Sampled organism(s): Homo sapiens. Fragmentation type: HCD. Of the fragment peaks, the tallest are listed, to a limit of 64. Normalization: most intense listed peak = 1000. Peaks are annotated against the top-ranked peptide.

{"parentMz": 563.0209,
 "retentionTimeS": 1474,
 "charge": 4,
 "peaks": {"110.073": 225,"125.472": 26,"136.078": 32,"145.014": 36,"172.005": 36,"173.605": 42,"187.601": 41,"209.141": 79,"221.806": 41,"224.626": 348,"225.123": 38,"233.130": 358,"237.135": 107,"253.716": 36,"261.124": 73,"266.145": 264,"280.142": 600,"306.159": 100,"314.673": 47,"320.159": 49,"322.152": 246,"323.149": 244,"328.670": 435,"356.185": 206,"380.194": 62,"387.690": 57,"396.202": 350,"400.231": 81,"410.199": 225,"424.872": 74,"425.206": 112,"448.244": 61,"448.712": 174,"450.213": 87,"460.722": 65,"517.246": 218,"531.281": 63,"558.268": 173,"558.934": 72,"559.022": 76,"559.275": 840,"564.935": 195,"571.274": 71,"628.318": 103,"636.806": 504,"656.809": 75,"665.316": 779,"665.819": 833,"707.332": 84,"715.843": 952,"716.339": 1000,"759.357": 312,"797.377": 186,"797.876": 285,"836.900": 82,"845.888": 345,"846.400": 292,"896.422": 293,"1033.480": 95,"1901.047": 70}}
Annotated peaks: 400.231 is y3 +PQR; 628.318 is y5 +NN; 759.357 is y6 +M; 896.422 is y7 +H; 448.712 is y7++; 1033.480 is y8 +H; 517.246 is y8++; 636.806 is y11++ +PAA; 424.872 is y11+++; 665.316 is y12++ +G; 715.843 is y13++ +T; 797.377 is y14++ +Y; 845.888 is y15++ +P; 237.135 is b2 +HV; 187.601 is b3++ +H; 559.275 is b5 +GQ; 280.142 is b5++; 328.670 is b6++ +P; 410.199 is b7++ +Y; 460.722 is b8++ +T; 656.809 is y12-NH3++; 707.332 is y13-NH3++; 836.900 is y15-H2O++; 356.185 is b3-H2O; 320.159 is b6-NH3++; 209.141 is a2; 531.281 is a5; 233.130 is internal PY-CO; 261.124 is internal PY; 323.149 is internal HGQ; 110.073 is immonium H; 136.078 is immonium Y; 425.206 is y11+++ iso1; 665.819 is y12++ iso1; 716.339 is y13++ iso1; 797.876 is y14++ iso1
Matches: {"HVHGQPYTGPAAHHMNNPQR": 0.99}
PTMs: none
Chemical formula: C96H141N35O27S
Calculated monoisotopic mass: 2248.0457 Da
Mass error: +3.9 ppm
Cleavages seen: 12 of 19
Protein match: Ubiquitin carboxyl-terminal hydrolase 9X (USP9X, Q93008)
Organism: Homo sapiens
Neutral mass: 2248.054 Da